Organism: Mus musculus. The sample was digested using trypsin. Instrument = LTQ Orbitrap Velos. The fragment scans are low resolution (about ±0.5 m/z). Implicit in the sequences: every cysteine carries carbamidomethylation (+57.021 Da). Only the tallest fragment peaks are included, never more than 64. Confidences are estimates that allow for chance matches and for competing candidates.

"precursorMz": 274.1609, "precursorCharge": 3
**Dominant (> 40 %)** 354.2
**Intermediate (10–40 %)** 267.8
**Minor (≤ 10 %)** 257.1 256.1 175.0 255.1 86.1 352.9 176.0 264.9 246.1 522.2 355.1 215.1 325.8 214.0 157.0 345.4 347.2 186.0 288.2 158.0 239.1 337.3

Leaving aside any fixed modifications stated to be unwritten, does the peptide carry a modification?
Negative.

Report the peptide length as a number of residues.
7 residues in total.

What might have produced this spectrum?
* IGKFEAR, probability 99%

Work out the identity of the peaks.
- y_1, 175.0
- y_2, 246.1
- y_6^2, 354.2

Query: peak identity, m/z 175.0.
Peak m/z 175.0 -> y_1: the last residue (R), charge 1+.